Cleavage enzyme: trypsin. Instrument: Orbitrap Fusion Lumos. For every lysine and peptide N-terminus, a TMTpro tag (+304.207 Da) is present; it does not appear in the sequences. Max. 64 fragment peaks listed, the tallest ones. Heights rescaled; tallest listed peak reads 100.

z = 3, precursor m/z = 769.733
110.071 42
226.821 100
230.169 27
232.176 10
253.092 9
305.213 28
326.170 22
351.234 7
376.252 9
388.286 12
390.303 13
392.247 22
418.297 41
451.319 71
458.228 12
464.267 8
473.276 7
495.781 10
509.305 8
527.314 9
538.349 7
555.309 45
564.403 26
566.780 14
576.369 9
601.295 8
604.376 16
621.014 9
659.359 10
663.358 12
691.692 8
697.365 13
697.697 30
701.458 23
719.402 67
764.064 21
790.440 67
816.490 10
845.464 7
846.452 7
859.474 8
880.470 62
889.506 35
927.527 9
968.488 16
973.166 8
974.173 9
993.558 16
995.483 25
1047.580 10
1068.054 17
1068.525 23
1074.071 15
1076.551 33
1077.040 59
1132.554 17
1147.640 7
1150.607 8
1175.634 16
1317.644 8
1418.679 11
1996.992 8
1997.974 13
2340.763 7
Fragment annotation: [(880.47, "y5"), (1132.55, "y7 +HD"), (566.78, "y7(2+)"), (1317.64, "y9 +GQ"), (1418.68, "y10 +T"), (418.30, "b1 +L"), (604.38, "b2 +W"), (719.40, "b3 +D"), (790.44, "b4 +A"), (889.51, "b5 +V"), (1047.58, "b7 +TG"), (1175.63, "b8 +Q"), (390.30, "a1"), (1147.64, "a8"), (663.36, "int DKD"), (110.07, "imm. H"), (305.21, "whole tag")]
Peptide: LWDAVTGQHDKDDQA
Confidence in the match: 0.99
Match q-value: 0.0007
Neutral mass: 2306.177 Da
Peptide ends: one end was not made by the enzyme
Stretches of unproven order: H9-D10, K11-A15